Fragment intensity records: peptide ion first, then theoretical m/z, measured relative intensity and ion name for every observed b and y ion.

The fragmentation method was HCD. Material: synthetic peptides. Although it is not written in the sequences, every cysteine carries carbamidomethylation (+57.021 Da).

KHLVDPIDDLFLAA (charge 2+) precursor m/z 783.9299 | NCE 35
161.092|0.330 y2
266.161|0.150 b2
274.176|0.110 y3
379.245|0.160 b3
402.242|0.090 b7++
421.245|0.020 y4
459.756|0.100 b8++
478.314|0.200 b4
517.269|1.000 b9++
573.811|0.620 b10++
593.341|0.490 b5
647.346|0.370 b11++
690.393|0.040 b6
703.888|0.090 b12++
739.406|0.020 b13++
803.477|0.080 b7
918.504|0.080 b8
1033.531|0.460 b9
1146.615|0.530 b10
1293.684|0.130 b11

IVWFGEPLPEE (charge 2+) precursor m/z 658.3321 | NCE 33
148.060|0.110 y1
213.160|0.080 b2
277.103|0.070 y2
374.156|1.000 y3
399.239|0.100 b3
487.240|0.020 y4
546.307|0.050 b4
584.293|0.080 y5
603.329|0.020 b5
713.335|0.020 y6
732.372|0.070 b6
829.424|0.040 b7
942.508|0.050 b8

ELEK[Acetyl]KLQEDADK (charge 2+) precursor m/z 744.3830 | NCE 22
147.113|0.650 y1
262.140|0.180 y2
333.177|0.640 y3
542.282|0.230 b4
558.798|0.940 y9++
623.320|1.000 y10++
679.862|0.310 y11++
705.305|0.270 y6
818.389|0.710 y7
946.484|0.690 y8
1155.589|0.720 b9
1245.632|0.230 y10
1341.653|0.300 b11

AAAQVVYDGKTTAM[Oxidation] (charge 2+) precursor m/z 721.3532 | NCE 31
143.081|0.350 b2
166.053|0.290 y1
214.119|0.330 b3
237.090|0.180 y2
338.138|0.050 y3
342.177|0.840 b4
439.186|0.100 y4
441.246|0.680 b5
451.700|0.030 y8++
540.314|0.200 b6
567.281|0.090 y5
624.302|0.390 y6
739.329|0.450 y7
818.404|0.070 b8
902.392|1.000 y8
1001.461|0.940 y9
1100.529|0.310 y10
1276.653|0.020 b13

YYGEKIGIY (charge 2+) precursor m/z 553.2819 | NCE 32
182.081|0.370 y1
295.165|0.050 y2
327.134|0.200 b2
384.155|0.050 b3
465.271|0.050 y4
471.750|0.010 y8++
513.198|0.040 b4
593.366|0.190 y5
641.293|0.030 b5
722.408|0.060 y6
754.377|0.050 b6
779.430|1.000 y7
811.398|0.170 b7
924.483|0.110 b8
942.493|0.320 y8

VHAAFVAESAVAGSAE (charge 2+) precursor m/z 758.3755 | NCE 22
148.060|0.220 y1
219.098|0.580 y2
237.135|0.060 b2
306.130|0.240 y3
308.172|0.040 b3
363.151|0.550 y4
379.209|0.060 b4
413.216|0.020 b8++
434.188|1.000 y5
456.732|0.050 b9++
492.251|0.300 b10++
526.277|0.160 b5
533.257|0.240 y6
541.785|0.720 b11++
577.304|0.530 b12++
604.294|0.080 y7
605.814|0.460 b13++
625.346|0.320 b6
649.330|0.440 b14++
684.849|0.190 b15++
691.326|0.120 y8
696.383|0.170 b7
820.368|0.060 y9
825.425|0.260 b8
891.405|0.090 y10
912.457|0.130 b9
983.495|0.360 b10
990.474|0.040 y11
1082.563|0.900 b11
1137.542|0.010 y12
1153.600|0.530 b12
1210.621|0.200 b13
1279.616|0.060 y14
1297.654|0.150 b14

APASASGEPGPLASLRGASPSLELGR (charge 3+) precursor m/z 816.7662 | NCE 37
169.097|0.340 b2
175.119|0.060 y1
232.140|0.020 y2
240.134|0.100 b3
327.166|0.100 b4
345.224|0.120 y3
398.203|0.020 b5
474.267|0.010 y4
587.351|0.010 y5
628.359|0.010 y12++
671.299|0.020 b8
671.875|0.020 y13++
707.394|0.030 y14++
771.436|0.050 y7
812.462|0.040 y16++
840.973|0.060 y17++
858.468|0.030 y8
889.500|1.000 y18++
929.505|0.010 y9
954.021|0.050 y19++
982.532|0.210 y20++
986.527|0.080 y10
1026.048|0.370 y21++
1061.566|0.180 y22++
1105.082|0.250 y23++
1106.548|0.020 b13
1140.601|0.220 y24++

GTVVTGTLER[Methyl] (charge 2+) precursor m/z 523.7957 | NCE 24
159.076|0.050 b2
189.135|0.020 y1
258.145|0.220 b3
318.177|0.020 y2
345.693|0.020 y6++
357.213|0.170 b4
395.227|0.060 y7++
431.261|0.040 y3
444.761|0.060 y8++
458.261|0.110 b5
495.285|0.020 y9++
515.282|0.050 b6
532.309|0.080 y4
589.330|0.540 y5
690.378|1.000 y6
789.446|0.490 y7
888.515|0.060 y8

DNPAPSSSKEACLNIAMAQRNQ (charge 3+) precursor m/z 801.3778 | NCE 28
147.076|0.232 y1
230.077|0.390 b2
261.119|0.024 y2
327.130|0.329 b3
398.167|0.244 b4
417.220|0.085 y3
545.279|0.159 y4
616.316|0.329 y5
679.306|0.024 b13++
736.328|0.061 b14++
747.357|0.451 y6
792.870|0.134 b15++
818.394|0.695 y7
823.909|0.024 y14++
828.388|0.037 b16++
867.425|0.024 y15++
910.941|0.037 y16++
931.478|0.134 y8
954.457|0.049 y17++
1002.983|1.000 y18++
1038.502|0.098 y19++
1045.521|0.146 y9
1071.507|0.024 b20++
1087.028|0.110 y20++
1128.528|0.037 b21++
1158.605|0.037 y10
1318.635|0.037 y11
1389.673|0.037 y12

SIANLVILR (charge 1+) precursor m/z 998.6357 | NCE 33
175.119|1.000 y1
201.123|0.190 b2
272.160|0.100 b3
288.203|0.130 y2
386.203|0.600 b4
401.287|0.170 y3
499.287|0.790 b5
500.355|0.130 y4
598.356|0.460 b6
613.440|0.100 y5
711.440|0.170 b7
727.482|0.080 y6
824.524|0.050 b8

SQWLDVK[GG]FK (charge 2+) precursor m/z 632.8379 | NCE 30
147.113|0.090 y1
216.098|1.000 b2
294.181|0.100 y2
402.177|0.240 b3
515.261|0.040 b4
525.293|0.070 y7++
536.319|0.270 y3
630.288|0.010 b5
635.388|0.230 y4
750.414|0.630 y5
863.499|0.610 y6
1049.578|0.920 y7

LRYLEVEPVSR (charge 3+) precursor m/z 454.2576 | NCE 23
175.119|0.030 y1
229.640|0.360 y4++
262.151|0.070 y2
338.195|0.070 b5++
361.219|0.050 y3
387.729|0.080 b6++
433.256|0.020 b3
452.250|0.080 b7++
458.272|1.000 y4
500.777|0.010 b8++
546.340|0.060 b4
587.315|0.150 y5
624.341|0.090 y10++
675.382|0.390 b5
686.383|0.050 y6
774.451|0.330 b6
903.493|0.190 b7